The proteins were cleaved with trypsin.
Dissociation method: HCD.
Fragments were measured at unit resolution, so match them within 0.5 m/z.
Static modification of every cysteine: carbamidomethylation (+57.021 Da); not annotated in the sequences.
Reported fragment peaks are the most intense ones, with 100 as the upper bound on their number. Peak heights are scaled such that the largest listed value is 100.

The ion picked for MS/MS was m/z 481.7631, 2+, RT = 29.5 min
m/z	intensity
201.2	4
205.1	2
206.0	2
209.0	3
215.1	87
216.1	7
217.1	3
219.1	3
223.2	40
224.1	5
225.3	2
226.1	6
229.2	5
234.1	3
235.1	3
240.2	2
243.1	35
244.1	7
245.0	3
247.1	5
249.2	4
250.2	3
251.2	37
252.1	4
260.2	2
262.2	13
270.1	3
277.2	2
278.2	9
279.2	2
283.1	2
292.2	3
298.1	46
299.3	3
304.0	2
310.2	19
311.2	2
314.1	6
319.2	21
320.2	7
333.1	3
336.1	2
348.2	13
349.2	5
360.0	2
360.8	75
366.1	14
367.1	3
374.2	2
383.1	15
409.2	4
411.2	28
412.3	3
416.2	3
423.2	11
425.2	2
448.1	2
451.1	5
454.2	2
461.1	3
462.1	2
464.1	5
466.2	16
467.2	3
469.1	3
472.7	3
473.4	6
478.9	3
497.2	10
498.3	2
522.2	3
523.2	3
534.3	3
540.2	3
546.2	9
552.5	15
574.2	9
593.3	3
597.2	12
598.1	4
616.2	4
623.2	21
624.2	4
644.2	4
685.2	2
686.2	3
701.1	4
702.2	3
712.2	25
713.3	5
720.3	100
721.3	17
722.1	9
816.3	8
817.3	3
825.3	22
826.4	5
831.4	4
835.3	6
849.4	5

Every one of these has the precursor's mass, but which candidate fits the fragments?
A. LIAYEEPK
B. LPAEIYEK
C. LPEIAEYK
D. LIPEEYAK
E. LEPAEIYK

E. Count the b and y ions that match: 8 for A, 5 for B, 5 for C, 4 for D and 12 for E.

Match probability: 99%
Ion assignments: 215.1 (a2), 243.1 (b2), 310.2 (y2), 360.8 (y6++), 383.1 (a4), 411.2 (b4), 412.3 (b4 iso1), 423.2 (y3), 522.2 (b5-H2O), 540.2 (b5), 623.2 (y5), 624.2 (y5 iso1), 720.3 (y6), 721.3 (y6 iso1), 816.3 (b7), 817.3 (b7 iso1), 831.4 (y7-H2O), 849.4 (y7)